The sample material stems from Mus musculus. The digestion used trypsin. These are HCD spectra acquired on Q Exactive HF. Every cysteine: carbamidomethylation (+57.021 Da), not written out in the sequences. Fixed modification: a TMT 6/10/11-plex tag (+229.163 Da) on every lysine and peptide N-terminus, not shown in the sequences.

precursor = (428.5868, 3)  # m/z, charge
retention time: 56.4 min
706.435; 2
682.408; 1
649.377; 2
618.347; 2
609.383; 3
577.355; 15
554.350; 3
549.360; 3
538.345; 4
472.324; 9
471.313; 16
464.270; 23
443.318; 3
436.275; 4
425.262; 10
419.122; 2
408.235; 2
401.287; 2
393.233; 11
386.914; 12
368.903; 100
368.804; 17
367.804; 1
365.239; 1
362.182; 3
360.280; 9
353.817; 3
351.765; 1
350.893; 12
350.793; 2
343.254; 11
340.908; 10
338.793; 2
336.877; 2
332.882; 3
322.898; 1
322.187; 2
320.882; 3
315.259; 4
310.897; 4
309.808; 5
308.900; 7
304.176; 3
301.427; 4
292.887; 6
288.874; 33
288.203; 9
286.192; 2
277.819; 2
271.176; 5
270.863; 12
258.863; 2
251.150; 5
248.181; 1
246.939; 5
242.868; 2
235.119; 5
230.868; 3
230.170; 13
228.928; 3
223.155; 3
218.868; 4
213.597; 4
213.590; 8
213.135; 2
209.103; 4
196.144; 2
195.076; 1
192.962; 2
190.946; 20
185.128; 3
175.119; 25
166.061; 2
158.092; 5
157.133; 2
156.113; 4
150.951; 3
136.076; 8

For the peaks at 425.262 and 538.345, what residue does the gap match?
Observed 113.083, residue mass 113.084, matched to leucine or isoleucine (L/I).

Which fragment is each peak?
y1 +R at 175.119, y2 +L at 288.203, y3 +H at 425.262, y3^2 at 213.135, y4 +L at 538.345, b1 +L at 343.254, b2 +Q at 471.313, b3 +M[+15.9949] at 618.347, y1-17 at 158.092, y2-17 at 271.176, y3-17 at 408.235, y5-17 at 649.377, b3-64 at 554.350, b4-64 at 682.408, a1 at 315.259, a2 at 443.318, cleaved tag at 230.170

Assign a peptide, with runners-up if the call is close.
- LQM[+15.9949]QLHLR (confidence 0.99)

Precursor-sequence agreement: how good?
We calculate m/z 428.5867, so the error is +0.2 ppm.

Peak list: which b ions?
b1, b2 and b3.

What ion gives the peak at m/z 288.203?
m/z: 288.203 | Ion: y2 | Description: the last 2 residues (LR), charge 1+